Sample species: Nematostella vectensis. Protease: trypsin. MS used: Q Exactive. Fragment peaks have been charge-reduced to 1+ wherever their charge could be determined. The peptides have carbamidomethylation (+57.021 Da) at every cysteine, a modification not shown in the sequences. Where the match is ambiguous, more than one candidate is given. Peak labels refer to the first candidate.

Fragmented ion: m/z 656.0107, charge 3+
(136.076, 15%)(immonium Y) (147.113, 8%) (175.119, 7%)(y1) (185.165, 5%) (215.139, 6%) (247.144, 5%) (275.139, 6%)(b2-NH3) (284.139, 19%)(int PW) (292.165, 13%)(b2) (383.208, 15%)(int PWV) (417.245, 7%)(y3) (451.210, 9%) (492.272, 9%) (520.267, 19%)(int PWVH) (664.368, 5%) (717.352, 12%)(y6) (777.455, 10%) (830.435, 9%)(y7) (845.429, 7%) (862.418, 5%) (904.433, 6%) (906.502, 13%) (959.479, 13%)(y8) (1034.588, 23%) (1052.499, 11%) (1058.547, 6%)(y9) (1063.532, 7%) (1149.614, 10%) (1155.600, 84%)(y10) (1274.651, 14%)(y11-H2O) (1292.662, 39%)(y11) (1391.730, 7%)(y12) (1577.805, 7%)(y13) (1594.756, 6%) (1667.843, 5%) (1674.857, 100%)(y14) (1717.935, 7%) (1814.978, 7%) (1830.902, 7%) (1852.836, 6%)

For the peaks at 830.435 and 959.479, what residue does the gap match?
The gap amounts to 129.044; the matching residue is glutamate (E) at residue mass 129.043.

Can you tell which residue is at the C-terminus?
R, that is, arginine.

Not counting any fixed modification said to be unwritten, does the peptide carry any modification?
No, nothing to report.

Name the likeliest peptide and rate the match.
YKPWVHPVELGQDIER
Assignment confidence: almost certain
Could also be: none

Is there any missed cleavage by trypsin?
Zero missed sites.

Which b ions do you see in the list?
b2.

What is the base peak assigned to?
Ion y14 is the peak at m/z 1674.857: the last 14 residues (PWVHPVELGQDIER), charge 1+.